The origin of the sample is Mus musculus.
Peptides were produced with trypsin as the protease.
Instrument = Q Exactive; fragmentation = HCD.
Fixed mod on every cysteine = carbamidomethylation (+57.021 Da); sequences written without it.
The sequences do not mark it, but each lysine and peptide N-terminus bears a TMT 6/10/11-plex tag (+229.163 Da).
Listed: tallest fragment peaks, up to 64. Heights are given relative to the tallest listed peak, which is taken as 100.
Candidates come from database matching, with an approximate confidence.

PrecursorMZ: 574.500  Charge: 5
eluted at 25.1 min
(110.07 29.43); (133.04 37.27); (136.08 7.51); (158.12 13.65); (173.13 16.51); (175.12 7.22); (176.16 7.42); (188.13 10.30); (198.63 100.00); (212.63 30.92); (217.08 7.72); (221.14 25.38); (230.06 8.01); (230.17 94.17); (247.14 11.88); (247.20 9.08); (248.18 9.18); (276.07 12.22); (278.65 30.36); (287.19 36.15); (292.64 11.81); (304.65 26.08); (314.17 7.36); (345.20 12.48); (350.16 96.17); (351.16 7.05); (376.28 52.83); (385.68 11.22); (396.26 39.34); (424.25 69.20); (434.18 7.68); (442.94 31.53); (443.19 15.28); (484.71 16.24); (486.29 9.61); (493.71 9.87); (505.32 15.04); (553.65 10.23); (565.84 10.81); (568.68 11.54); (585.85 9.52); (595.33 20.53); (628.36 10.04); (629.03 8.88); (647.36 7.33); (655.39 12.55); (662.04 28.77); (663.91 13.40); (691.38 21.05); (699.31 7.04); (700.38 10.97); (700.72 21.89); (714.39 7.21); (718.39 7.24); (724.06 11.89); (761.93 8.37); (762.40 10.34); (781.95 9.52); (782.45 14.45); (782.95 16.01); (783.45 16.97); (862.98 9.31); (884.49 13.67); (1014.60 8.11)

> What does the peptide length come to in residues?
A total of 22 residues.

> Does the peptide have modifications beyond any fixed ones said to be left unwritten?
No reportable modification.

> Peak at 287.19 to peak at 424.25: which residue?
Observed 137.06, residue mass 137.06, matched to histidine (H).

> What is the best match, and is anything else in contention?
GHCDADTVSGTPDRRPLLGEEK, probability 99%

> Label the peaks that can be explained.
ion	m/z
immonium H	110.07
immonium C(cam)	133.04
b2++	212.63
internal DT	217.08
intact tag	230.17
internal CD	276.07
b1	287.19
b3++	292.64
b4++	350.16
y1	376.28
b5++	385.68
a2	396.26
b2	424.25
b6-H2O++	434.18
y9+++	442.94
b6++	443.19
b7-H2O++	484.71
b7++	493.71
y2	505.32
y8++	585.85
y14+++	595.33
y15+++	628.36
y9-NH3++	655.39
y16+++	662.04
y9++	663.91
y4	691.38
b4	699.31
y17+++	700.38
y17+++ isotope	700.72
y18+++	724.06
y19+++	762.40
y7	1014.60

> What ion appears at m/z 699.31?
Peak at m/z 699.31, assigned b4: the first 4 residues (GHCD), charge 1+.